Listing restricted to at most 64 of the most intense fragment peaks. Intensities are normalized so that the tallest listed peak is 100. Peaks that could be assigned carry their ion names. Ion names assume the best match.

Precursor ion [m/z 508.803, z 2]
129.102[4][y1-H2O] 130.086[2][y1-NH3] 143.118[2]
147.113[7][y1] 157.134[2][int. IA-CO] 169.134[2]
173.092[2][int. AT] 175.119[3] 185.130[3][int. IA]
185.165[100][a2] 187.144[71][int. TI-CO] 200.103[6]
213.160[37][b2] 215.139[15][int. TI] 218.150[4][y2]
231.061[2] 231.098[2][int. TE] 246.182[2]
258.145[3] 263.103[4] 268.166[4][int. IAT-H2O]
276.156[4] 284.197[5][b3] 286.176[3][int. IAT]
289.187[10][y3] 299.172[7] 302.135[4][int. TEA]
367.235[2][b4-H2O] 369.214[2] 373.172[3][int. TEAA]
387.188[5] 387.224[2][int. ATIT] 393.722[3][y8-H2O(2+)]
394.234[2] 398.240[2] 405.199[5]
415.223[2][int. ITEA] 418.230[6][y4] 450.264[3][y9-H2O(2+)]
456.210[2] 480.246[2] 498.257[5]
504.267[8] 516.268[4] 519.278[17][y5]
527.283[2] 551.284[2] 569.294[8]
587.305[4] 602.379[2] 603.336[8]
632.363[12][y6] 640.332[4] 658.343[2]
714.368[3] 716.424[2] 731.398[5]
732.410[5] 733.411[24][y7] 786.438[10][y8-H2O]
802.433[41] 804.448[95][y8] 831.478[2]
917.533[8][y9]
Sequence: VIATITEAAK
Conf.: confident, 99%
Next best: none
Elemental formula: C45H81N11O15 | Calculated mass: 1015.5914 Da | Bonds covered: 9 of 9 | Measured neutral mass: 1015.591 Da

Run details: The study's record names Sulfurospirillum multivorans and Sulfurospirillum cavolei NBRC 109482. Proteomics of Sulfurospirillum multivorans and Sulfurospirillum cavolei to study fermentative hydrogen production. Cells were grown on pyruvate alone (fermentation) or pyruvate with fumarate as electron acceptor (respiration), and their proteomes were compared to identify the hydrogenase and enzymes involved in fermentation. Cells lysed by bead mill; crude extract run briefly into SDS gel, band excised, reduced, alkylated, trypsin digested, ZipTip desalted; nano-LC C18 90 min gradient, Orbitrap Fusion DDA with HCD. Recorded for this sample: material: cells; extract: crude extract, short SDS gel cleanup. Digestion: trypsin. Instrument = Orbitrap Fusion; fragmentation = HCD.